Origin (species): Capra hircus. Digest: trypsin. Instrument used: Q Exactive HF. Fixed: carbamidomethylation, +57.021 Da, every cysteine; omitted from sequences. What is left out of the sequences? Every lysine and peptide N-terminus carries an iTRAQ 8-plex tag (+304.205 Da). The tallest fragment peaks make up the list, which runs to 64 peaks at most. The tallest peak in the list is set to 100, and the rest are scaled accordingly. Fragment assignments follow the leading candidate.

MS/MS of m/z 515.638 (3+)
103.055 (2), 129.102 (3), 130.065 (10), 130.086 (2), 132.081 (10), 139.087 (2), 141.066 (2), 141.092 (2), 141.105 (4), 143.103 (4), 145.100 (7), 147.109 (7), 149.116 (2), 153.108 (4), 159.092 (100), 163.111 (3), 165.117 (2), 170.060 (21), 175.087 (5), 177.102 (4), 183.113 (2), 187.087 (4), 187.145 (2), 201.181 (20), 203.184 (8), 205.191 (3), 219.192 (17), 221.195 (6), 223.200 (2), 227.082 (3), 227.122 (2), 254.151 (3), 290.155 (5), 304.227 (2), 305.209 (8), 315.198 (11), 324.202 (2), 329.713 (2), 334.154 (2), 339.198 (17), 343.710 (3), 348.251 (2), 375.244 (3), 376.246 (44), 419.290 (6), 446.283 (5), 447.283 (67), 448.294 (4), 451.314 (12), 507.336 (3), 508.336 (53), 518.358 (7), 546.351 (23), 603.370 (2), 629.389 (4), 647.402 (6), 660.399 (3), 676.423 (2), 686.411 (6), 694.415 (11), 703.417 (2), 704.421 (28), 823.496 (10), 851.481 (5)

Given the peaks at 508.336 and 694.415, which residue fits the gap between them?
The spacing comes out at 186.079. That corresponds to tryptophan (W), residue mass 186.079.

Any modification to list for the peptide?
No.

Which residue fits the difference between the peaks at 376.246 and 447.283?
Gap: 71.037 | Match: alanine (A) | Residue mass: 71.037

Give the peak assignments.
{"451.314": "y1 +K", "508.336": "y2 +G", "694.415": "y3 +W", "376.246": "b1 +A", "447.283": "b2 +A", "546.351": "b3 +V", "647.402": "b4 +T", "704.421": "b5 +G", "851.481": "b6 +F", "339.198": "y3-NH3²⁺", "629.389": "b4-H2O", "686.411": "b5-H2O", "348.251": "a1", "419.290": "a2", "518.358": "a3", "676.423": "a5", "823.496": "a6", "334.154": "internal FW", "159.092": "imm(W)", "305.209": "cleaved tag"}

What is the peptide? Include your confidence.
  AAVTGFWGK | almost certain

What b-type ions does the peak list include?
b1, b2, b3, b4, b5 and b6.

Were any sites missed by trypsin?
None present.

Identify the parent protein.
Hemoglobin subunit beta-A (P02077), residues 8 to 16 (not unique: other genes encoding it, 5).